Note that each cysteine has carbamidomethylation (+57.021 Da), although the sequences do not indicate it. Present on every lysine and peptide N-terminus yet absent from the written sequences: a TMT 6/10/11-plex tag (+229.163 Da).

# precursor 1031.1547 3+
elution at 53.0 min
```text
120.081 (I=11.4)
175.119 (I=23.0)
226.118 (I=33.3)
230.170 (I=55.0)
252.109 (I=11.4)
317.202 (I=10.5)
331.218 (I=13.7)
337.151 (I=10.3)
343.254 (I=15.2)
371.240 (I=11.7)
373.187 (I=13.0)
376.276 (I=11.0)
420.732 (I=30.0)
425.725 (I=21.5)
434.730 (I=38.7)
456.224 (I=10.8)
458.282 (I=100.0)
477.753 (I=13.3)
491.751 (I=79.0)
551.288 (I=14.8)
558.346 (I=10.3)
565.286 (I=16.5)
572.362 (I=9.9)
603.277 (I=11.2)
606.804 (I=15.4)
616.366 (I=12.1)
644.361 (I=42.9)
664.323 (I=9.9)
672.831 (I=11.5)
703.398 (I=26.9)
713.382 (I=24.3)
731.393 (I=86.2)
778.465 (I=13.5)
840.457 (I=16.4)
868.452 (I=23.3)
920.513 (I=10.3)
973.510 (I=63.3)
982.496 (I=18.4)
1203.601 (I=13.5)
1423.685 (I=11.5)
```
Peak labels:
ion	m/z
y1+	175.119
b1+	343.254
b2+	458.282
b3+	644.361
b4+	731.393
b5+	868.452
b5++	434.730
b6+	982.496
b6++	491.751
b7++	565.286
b9++	672.831
y3-CH4SO+	371.240
y8-CH4SO+	973.510
y10-CH4SO+	1203.601
y12-CH4SO+	1423.685
b4-H2O+	713.382
b5-H2O++	425.725
b8-H2O++	606.804
b9-NH3++	664.323
a3+	616.366
a4+	703.398
a5+	840.457
internal PQ	226.118
internal HN	252.109
internal PQF	373.187
internal PQFTE	603.277
imm. F	120.081
cleaved tag	230.170
Plausible peptides:
#1 LDWSHNFTNM(+15.99)LGYTEPQFTELM(+15.99)R, very likely, 90%
Mods: oxidation on M10 and oxidation on M22; Calculated mass: 3090.4418 Da; Mass error: +0.1 ppm; Intensity explained: 84%; Neutral mass: 3090.442 Da

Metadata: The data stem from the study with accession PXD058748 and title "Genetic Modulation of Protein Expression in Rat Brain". The biological source of the sample is Rattus norvegicus. Cleaved with trypsin. Instrument used: Orbitrap Fusion. Fragmentation used: HCD.